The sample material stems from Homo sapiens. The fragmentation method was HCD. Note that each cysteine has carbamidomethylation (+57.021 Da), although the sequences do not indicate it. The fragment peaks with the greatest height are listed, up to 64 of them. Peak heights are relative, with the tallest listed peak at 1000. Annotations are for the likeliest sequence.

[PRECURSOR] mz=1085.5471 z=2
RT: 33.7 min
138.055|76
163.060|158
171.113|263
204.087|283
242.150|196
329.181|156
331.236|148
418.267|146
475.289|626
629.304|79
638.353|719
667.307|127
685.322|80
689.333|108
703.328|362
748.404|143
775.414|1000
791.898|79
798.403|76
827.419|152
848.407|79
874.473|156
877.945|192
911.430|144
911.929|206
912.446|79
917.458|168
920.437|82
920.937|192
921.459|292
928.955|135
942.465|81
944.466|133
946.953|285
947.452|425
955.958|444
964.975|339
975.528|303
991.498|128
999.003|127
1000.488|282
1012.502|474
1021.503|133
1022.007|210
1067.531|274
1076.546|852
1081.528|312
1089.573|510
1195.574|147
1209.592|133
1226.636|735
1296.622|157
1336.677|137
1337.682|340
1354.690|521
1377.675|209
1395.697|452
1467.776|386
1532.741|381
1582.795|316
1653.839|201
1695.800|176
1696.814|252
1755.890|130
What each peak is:
331.236: y3 +ALK
418.267: y4 +S
475.289: y5 +G
638.353: y6 +Y
775.414: y7 +H
874.473: y8 +V
975.528: y9 +T
1089.573: y10 +N
1226.636: y11 +H
1354.690: y12 +Q
1467.776: y13 +I
1582.795: y14 +D
791.898: y14(2+)
1653.839: y15 +A
827.419: y15(2+)
877.945: y16(2+) +T
921.459: y17(2+) +S
964.975: y18(2+) +S
1000.488: y19(2+) +A
171.113: b2 +GL
242.150: b3 +A
329.181: b4 +S
703.328: b8
944.466: b10 +IQ
1081.528: b11 +H
1195.574: b12 +N
1296.622: b13 +T
1395.697: b14 +V
1532.741: b15 +H
1695.800: b16 +Y
848.407: b16(2+)
920.437: b18(2+) +GS
955.958: b19(2+) +A
1012.502: b20(2+) +L
1209.592: y11-17
1336.677: y12-18
1337.682: y12-17
912.446: y17-18(2+)
991.498: y19-18(2+)
685.322: b8-18
798.403: b9-18
1377.675: b14-18
689.333: b14-18(2+)
911.430: b18-18(2+)
911.929: b18-17(2+)
946.953: b19-18(2+)
947.452: b19-17(2+)
1076.546: parent-18(2+)
1696.814: b16 13C
Plausible peptides:
- GLASSTADIQHNTVHYGSALK (secure, 99%)
Modifications: none
Formula: C93H148N28O32
Theoretical neutral mass: 2169.0814 Da
Mass error: -0.8 ppm
Bonds covered: 19 of 20
Source protein: Carbohydrate sulfotransferase 8 (CHST8, Q9H2A9)
Organism: Homo sapiens
Precursor neutral mass: 2169.080 Da
Residues whose order the peaks leave open: G1-L2